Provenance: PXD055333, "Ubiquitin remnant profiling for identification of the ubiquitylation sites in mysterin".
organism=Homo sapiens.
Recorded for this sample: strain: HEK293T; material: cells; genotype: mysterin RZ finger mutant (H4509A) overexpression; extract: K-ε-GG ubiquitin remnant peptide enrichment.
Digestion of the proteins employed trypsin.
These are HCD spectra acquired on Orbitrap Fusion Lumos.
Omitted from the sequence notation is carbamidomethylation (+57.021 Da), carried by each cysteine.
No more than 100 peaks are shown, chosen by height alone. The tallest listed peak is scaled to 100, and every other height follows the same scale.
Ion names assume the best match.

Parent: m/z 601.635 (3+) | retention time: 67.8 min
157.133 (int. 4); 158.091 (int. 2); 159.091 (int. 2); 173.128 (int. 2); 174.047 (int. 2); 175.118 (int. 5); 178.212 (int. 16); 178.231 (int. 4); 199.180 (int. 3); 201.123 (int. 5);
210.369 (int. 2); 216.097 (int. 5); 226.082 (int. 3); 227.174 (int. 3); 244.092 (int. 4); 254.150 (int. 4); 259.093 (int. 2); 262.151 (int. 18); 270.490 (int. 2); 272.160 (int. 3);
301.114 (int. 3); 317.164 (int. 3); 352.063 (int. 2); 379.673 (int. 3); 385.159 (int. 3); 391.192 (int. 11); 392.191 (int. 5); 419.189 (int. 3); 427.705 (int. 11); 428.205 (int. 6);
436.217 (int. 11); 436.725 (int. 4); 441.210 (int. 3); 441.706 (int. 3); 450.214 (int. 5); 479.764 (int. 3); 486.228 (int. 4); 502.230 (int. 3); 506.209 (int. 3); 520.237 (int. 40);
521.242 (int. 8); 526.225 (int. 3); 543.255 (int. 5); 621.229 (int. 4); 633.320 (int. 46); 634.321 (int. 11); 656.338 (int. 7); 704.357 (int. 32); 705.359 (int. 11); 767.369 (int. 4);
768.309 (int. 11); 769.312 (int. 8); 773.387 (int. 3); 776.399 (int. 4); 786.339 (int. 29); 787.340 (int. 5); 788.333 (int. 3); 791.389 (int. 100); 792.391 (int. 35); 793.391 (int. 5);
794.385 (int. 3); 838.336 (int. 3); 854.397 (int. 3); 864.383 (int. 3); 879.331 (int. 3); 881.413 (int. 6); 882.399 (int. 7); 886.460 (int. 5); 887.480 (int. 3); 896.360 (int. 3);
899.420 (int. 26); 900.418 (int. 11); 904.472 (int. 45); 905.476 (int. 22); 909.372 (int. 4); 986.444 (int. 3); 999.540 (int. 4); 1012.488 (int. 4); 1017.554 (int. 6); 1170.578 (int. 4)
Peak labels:
175.12 → y1+ +R
262.15 → y2+ +S
391.19 → y3+ +E
520.24 → y4+ +E
633.32 → y5+ +I
317.16 → y5++
704.36 → y6+ +A
791.39 → y7+ +S
904.47 → y8+ +L
1017.55 → y9+ +L
244.09 → b2+ +NE
486.23 → b3+ +K(+114.04)
786.34 → b6+ +DNA
899.42 → b7+ +L
450.21 → b7++
1170.58 → b10+ +LSA
158.09 → y1-NH3+
502.23 → y4-H2O+
886.46 → y8-H2O+
999.54 → y9-H2O+
226.08 → b2-H2O+
385.16 → b6-NH3++
881.41 → b7-H2O+
882.40 → b7-NH3+
441.21 → b7-H2O++
216.10 → a2+
173.13 → int. LS-CO
199.18 → int. LL-CO
201.12 → int. LS
227.17 → int. LL
254.15 → int. LSA-H2O
259.09 → int. EE
272.16 → int. LSA
301.11 → int. DNA
543.26 → int. K(+114.04)DNA
521.24 → y4+ isotope
634.32 → y5+ isotope
705.36 → y6+ isotope
787.34 → b6+ isotope
792.39 → y7+ isotope
793.39 → y7+ 2nd isotope
900.42 → b7+ isotope
905.48 → y8+ isotope
Proposed sequence: NEK(+114.04)DNALLSAIEESR
Reliability: 99%
Mods: a diglycine remnant of ubiquitin on K3; Share of listed intensity explained: 77%; Organism: Homo sapiens; Residues the ladder does not order: N1-E2, D4-A6